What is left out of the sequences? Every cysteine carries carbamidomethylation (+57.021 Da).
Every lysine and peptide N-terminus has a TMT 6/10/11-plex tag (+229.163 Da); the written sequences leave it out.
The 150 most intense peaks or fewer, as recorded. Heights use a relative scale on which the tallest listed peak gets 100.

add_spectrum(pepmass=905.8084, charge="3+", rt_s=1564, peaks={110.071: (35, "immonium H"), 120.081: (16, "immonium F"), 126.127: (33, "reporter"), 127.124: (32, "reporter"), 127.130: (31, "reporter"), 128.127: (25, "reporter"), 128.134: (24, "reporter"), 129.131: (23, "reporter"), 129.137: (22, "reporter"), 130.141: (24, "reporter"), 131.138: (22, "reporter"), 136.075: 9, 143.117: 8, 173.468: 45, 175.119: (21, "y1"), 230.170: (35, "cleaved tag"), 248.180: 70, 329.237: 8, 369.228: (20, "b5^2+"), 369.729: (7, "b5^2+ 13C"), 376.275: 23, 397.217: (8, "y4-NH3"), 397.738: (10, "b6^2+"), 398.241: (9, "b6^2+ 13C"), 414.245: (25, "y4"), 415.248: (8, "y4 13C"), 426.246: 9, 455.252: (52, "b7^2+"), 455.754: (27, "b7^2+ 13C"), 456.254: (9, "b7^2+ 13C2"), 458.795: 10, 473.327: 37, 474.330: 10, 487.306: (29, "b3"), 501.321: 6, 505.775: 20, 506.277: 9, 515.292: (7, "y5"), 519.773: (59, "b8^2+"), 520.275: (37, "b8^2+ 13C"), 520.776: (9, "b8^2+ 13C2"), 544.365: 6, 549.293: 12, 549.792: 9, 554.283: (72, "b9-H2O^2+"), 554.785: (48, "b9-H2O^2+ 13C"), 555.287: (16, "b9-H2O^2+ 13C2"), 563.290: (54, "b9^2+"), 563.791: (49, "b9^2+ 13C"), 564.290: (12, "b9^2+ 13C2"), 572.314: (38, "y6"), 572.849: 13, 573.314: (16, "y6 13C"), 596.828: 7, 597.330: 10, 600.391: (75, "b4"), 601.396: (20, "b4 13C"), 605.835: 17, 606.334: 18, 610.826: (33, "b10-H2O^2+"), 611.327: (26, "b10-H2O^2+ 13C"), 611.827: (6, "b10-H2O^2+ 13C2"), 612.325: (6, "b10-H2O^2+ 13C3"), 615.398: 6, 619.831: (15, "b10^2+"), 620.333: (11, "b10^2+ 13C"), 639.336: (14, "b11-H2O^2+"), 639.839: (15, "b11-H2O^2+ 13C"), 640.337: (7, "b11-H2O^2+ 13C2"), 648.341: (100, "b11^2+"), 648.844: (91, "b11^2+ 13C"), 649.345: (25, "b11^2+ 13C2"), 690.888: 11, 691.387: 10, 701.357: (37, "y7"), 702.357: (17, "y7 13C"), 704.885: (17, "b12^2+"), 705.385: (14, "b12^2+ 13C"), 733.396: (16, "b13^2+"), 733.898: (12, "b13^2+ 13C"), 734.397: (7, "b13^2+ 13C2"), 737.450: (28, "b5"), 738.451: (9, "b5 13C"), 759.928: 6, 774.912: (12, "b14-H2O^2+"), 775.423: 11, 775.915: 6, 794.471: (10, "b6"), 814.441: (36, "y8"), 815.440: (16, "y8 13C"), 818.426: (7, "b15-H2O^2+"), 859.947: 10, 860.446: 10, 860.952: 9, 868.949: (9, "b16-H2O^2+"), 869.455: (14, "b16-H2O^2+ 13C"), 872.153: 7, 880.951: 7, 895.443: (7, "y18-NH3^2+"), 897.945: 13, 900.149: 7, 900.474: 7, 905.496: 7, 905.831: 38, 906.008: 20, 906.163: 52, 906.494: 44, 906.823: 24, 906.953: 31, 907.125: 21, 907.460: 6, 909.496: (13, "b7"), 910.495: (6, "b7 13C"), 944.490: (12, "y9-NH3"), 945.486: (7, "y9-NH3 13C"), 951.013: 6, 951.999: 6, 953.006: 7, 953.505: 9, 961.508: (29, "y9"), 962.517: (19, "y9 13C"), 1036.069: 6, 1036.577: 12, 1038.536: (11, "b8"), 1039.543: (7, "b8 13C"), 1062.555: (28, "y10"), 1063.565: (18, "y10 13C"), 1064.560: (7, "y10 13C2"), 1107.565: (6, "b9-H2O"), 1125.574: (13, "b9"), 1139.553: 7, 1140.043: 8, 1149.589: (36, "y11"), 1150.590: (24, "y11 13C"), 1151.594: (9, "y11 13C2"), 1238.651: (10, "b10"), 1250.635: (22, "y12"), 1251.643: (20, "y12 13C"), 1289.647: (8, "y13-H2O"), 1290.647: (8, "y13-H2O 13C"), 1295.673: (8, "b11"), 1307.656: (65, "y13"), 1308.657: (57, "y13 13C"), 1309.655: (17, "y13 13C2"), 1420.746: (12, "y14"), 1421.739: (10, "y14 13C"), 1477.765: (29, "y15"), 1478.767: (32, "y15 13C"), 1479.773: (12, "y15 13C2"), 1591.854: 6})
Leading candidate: GTVLHGDESLGLGTSTFLEGTPAAR
Estimated confidence: firm
Close rivals: none in contention
PTMs: only the fixed ones
Molecular formula: C115[13C]4H192N31[15N]O40
Share of listed intensity explained: 74%
Cleavages seen: 20 of 24
From protein: Protein PAL1 (CTHT_0007960, G0RZX4)
Location: 344-368
Observed mass: 2714.403 Da
Residues the ladder does not order: G1-V3, P22-A24

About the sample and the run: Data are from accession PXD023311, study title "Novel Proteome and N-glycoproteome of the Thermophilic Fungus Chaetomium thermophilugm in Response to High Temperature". The sample was obtained from Thermochaetoides thermophila. Experimental condition: strain: CGMCC 3.17990; material: mycelium; medium: CCM medium; time: 3 days growth; temperature: 30, 50 and 55 °C mixed in one TMT set; fraction: 1. Digestion: trypsin. Instrument and fragmentation method: Q Exactive Plus, HCD.